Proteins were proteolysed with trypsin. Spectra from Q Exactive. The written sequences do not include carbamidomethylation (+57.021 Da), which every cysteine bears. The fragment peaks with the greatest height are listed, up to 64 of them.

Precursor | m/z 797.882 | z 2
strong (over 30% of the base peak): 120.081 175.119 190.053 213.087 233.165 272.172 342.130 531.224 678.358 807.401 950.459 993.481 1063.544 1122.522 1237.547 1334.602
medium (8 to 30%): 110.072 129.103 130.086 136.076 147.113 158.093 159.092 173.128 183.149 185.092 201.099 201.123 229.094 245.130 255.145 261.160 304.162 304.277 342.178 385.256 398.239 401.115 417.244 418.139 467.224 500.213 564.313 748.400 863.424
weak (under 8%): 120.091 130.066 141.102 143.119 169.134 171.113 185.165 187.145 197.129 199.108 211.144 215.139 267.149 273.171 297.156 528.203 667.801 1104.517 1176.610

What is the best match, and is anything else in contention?
* IFPDEWENFLER, 99%

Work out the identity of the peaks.
Imm-F	120.081
a2+	233.165
PD internal	213.087
y1+	175.119
y10+	1334.602
y7+	993.481
y6+	807.401
PDE internal	342.130
y8+	1122.522
y9+	1237.547
y5+	678.358
PD-CO internal	185.092
b2+	261.160
y2+	304.162
y3+	417.244
y4+	564.313
Imm-W	159.092
y1-NH3+	158.093
FP internal	245.130
y10++	667.801
y8-H2O+	1104.517

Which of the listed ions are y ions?
y1, y2, y3, y4, y5, y6, y7, y8, y9 and y10.

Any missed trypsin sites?
No, none.